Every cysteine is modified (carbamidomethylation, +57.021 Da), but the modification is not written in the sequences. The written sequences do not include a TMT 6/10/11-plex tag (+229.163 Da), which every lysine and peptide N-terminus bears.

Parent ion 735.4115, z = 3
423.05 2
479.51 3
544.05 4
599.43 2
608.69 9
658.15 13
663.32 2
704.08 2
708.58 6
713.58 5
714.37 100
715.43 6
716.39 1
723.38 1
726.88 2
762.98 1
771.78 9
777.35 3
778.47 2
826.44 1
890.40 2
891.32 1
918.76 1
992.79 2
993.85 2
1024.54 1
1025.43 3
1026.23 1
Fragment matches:
y5	663.32
y6	777.35
y7	890.40
b3^2	423.05
b4^2	479.51
b5^2	544.05
b6^2	608.69
b7^2	658.15
b8^2	714.37
b9^2	771.78
y6+i	778.47
y7+i	891.32
Best match: QKELEEVINPIM(ox)MR
Reliability: 50%
Other candidates: QKELEEVINPIMM(ox)R (45%)
Positional isomers that this scan does not fully resolve.
Source protein: Heat shock cognate 70 kDa protein (PAPYR_3570, A0ABQ8ULX2); Precursor neutral mass: 2203.213 Da

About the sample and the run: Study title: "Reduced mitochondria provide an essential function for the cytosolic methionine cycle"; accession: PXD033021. Sample species: Paratrimastix pyriformis. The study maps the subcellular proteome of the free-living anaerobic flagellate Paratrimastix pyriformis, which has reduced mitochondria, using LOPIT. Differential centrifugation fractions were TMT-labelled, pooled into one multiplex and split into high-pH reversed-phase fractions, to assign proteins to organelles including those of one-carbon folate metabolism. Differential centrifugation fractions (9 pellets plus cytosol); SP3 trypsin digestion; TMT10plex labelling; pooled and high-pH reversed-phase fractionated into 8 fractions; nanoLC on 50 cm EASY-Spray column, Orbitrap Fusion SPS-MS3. The sample: material: cells; tmt channels: differential centrifugation subcellular fractions (LOPIT). Digest: trypsin. Run on Orbitrap Fusion, fragmented with CID. Fragments were measured at unit resolution, so match them within 0.5 m/z.